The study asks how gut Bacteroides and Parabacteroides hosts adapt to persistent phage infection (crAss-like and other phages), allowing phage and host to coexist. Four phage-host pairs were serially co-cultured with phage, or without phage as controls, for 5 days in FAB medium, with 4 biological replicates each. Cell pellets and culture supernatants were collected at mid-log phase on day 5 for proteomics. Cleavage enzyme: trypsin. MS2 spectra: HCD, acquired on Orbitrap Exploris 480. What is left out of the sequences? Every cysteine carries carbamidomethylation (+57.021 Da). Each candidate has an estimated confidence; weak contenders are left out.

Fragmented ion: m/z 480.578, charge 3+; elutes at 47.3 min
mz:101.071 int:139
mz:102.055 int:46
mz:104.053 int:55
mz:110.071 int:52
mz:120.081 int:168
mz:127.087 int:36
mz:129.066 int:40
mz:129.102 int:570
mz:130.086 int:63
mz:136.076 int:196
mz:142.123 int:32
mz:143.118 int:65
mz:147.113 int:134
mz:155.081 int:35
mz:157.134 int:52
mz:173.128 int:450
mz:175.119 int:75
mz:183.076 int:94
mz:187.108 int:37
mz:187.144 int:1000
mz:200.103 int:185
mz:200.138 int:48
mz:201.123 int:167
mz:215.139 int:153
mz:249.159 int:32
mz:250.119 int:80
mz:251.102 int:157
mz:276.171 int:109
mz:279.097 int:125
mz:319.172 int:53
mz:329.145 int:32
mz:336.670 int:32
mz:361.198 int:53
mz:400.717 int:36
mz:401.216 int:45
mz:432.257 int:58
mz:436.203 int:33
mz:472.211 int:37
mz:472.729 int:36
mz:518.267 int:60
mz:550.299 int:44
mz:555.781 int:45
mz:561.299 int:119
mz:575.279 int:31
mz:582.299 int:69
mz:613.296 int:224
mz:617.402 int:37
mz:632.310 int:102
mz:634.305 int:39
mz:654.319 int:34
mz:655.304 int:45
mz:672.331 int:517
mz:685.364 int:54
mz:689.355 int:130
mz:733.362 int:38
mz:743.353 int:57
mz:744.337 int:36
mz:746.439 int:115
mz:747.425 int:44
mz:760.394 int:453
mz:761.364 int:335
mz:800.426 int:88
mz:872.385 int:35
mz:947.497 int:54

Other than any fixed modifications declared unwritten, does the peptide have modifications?
None.

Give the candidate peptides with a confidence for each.
TIDYFKPGDQQK (0.99)

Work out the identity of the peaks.
Imm-Q (101.07); Imm-F (120.08); y1-H2O (129.10); y1-NH3 (130.09); Imm-Y (136.08); y1 (147.11); a2 (187.14); b2 (215.14); y6²⁺ (336.67); y7²⁺ (400.72); y9²⁺ (555.78); y5 (575.28); y10²⁺ (613.30); y6-H2O (654.32); y6-NH3 (655.30); y6 (672.33); y7 (800.43); y8 (947.50)